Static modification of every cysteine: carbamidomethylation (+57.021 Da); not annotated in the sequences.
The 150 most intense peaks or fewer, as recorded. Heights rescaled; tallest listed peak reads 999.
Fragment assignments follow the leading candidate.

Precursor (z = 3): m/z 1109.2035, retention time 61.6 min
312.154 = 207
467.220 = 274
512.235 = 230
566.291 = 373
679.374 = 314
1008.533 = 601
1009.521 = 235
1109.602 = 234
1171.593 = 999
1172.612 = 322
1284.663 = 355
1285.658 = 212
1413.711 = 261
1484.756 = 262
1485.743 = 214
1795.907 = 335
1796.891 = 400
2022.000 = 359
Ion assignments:
- y3 +ERY, 467.22
- y4 +V, 566.29
- y5 +L, 679.37
- y8 +TEV, 1008.53
- y9 +Y, 1171.59
- y10 +L, 1284.66
- y11 +E, 1413.71
- y12 +A, 1484.76
- y15 +PDV, 1795.91
- y17 +PE, 2022.00
- internal-PDV, 312.15
- internal-PDVAE, 512.24
- y10 isotope, 1285.66
Leading candidate: QVNEAADFAEQTPEPDVAELYTEVLVERY
Estimated probability: 90%
Modifications: none
Mass error: +6.4 ppm
Backbone bonds with an ion: 10 of 28
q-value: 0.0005
Observed mass: 3324.589 Da

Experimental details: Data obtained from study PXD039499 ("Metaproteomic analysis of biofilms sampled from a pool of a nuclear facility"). Conditions of this sample: organism: biofilm bacterial community (Sphingomonas, Caulobacter, Acidovorax); material: biofilm scraped from pool wall; setting: storage pool for radioactive materials in a nuclear facility. Proteins were proteolysed with trypsin. The instrument was Q Exactive HF.